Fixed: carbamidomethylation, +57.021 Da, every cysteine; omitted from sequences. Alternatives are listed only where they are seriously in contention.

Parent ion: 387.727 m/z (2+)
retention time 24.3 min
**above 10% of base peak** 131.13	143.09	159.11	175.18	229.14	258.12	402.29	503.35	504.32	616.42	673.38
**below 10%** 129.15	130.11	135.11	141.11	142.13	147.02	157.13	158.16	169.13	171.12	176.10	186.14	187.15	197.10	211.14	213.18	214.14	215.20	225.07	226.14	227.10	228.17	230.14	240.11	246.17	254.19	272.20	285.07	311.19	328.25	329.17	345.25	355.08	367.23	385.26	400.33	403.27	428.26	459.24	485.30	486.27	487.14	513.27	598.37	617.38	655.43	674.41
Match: TGITGVAR
ID confidence: 99%
Modifications: none
Chemical formula: C32H59N11O11
Calculated monoisotopic mass: 773.4396 Da
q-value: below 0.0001
Protein: Acyl-CoA dehydrogenase (MSMEI_6339, I7FN87)
Taxon: Mycolicibacterium smegmatis
Neutral mass: 773.439 Da
Order not fixed by the main ion series: none
Peak identities: 131.13: a2 | 157.13: y1-H2O | 158.16: y1-NH3 | 159.11: b2 | 175.18: y1 | 228.17: y2-H2O | 229.14: y2-NH3 | 246.17: y2 | 254.19: b3-H2O | 272.20: b3 | 345.25: y3 | 385.26: y4-NH3 | 402.29: y4 | 403.27: y4 iso1 | 485.30: y5-H2O | 486.27: y5-NH3 | 487.14: y5-NH3 iso1 | 503.35: y5 | 504.32: y5 iso1 | 616.42: y6 | 617.38: y6 iso1 | 673.38: y7 | 674.41: y7 iso1

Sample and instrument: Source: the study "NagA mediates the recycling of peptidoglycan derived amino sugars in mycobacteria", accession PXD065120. Sample origin: Mycolicibacterium smegmatis. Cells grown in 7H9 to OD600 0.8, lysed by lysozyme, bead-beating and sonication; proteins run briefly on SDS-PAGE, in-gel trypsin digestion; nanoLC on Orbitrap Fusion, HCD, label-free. Experimental condition: material: whole cells; medium: Middlebrook 7H9; time: mid-exponential phase (OD600 0.8); genotype: nagA deletion mutant. The enzyme used for digestion was trypsin. Spectra were acquired on Orbitrap Fusion. Expect fragment mass errors of up to 0.5 m/z.